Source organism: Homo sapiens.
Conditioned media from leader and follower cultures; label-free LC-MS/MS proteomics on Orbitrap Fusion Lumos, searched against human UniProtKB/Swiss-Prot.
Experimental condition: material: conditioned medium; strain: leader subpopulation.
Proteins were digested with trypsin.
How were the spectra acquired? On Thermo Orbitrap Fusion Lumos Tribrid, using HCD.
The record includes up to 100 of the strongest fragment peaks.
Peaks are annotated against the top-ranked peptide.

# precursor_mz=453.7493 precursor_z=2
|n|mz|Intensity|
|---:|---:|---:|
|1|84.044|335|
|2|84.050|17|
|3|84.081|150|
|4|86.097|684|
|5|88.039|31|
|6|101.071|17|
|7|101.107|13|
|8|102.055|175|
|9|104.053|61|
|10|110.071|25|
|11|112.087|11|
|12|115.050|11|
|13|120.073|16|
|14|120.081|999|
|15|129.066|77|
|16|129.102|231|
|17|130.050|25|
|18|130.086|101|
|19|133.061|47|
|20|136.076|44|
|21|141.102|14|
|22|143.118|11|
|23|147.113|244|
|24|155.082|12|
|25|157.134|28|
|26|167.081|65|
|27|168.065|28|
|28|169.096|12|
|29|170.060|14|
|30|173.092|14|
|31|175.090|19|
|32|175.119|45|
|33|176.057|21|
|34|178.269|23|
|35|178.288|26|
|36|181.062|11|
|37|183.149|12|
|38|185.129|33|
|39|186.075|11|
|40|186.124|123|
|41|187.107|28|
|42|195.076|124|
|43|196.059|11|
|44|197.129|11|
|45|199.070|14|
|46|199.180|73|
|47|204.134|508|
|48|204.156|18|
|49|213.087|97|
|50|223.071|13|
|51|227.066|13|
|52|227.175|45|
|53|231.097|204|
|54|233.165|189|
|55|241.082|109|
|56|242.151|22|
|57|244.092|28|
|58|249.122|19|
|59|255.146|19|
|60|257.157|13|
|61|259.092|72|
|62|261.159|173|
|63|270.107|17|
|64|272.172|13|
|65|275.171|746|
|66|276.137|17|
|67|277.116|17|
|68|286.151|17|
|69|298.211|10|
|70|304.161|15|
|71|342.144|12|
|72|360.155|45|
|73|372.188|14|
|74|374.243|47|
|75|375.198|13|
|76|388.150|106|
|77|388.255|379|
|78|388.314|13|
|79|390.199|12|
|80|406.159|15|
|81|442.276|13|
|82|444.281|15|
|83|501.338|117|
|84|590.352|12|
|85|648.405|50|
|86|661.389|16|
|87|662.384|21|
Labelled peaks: y1+ = 147.113 | y2+ = 204.134 | y3+ = 275.171 | y4+ = 388.255 | y5+ = 501.338 | y6+ = 648.405 | b2+ = 259.092 | b3+ = 406.159 | y1-H2O+ = 129.102 | y1-NH3+ = 130.086 | y2-H2O+ = 186.124 | y2-NH3+ = 187.107 | b2-H2O+ = 241.082 | b3-H2O+ = 388.150 | a1+ = 102.055 | a2+ = 231.097 | int AG-CO = 101.071 | int AG = 129.066 | int IA-CO = 157.134 | int IA = 185.129 | int LI-CO = 199.180 | int LI = 227.175 | int FL-CO = 233.165 | int IAG = 242.151 | int EF-CO = 249.122 | int FL = 261.159 | int EF = 277.116 | int LIA = 298.211 | int FLI = 374.243 | int EFL = 390.199 | immonium E-H2O = 84.044 | immonium K-NH3 = 84.081 | immonium L/I = 86.097 | immonium K = 101.107 | immonium F = 120.081
What it could be:
1. EEFLIAGK | 0.99
PTMs: none
Formula: C42H67N9O13
Error: -2.0 ppm
Share of listed intensity explained: 83%
Bond coverage: 6 of 7
Source protein: Metalloproteinase inhibitor 1 (TIMP1, P01033)
Protein positions: 104-111
Species: Homo sapiens
Specificity: one end was not made by the enzyme